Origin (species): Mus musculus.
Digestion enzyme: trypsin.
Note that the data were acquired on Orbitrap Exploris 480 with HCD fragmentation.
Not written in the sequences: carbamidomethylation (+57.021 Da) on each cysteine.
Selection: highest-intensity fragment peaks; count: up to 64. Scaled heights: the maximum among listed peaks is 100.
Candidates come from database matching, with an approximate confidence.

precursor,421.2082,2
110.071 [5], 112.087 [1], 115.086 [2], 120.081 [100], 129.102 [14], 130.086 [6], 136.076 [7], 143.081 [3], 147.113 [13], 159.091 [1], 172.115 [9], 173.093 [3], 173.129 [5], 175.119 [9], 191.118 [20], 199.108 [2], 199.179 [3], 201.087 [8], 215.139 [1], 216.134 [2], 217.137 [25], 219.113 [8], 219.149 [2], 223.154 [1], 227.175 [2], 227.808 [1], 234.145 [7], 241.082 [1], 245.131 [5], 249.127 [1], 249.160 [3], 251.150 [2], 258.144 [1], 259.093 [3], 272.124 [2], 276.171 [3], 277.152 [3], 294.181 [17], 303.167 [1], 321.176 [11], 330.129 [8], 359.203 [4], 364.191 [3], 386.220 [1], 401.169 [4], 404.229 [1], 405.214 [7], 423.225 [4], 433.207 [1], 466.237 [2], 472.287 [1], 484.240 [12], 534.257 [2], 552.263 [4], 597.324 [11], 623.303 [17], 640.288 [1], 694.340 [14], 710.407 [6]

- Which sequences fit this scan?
  FAAEEFK
ID confidence: firm

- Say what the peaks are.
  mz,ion
115.086,internal AA-CO
120.081,imm F
129.102,y1-H2O
130.086,y1-NH3
143.081,internal AA
147.113,y1
173.093,internal AE-CO
191.118,a2
201.087,internal AE
219.113,b2
241.082,internal EE-H2O
259.093,internal EE
272.124,internal AAE
276.171,y2-H2O
277.152,y2-NH3
294.181,y2
330.129,internal AEE
401.169,internal AAEE
405.214,y3-H2O
423.225,y3
534.257,y4-H2O
552.263,y4
623.303,y5
694.340,y6
Another precursor seems to contribute: MLIYSSK, charge 2, m/z 421.23; its peaks: y2 234.145, b2 245.131, y3 321.176, y4 484.240, y5 597.324, y6 710.407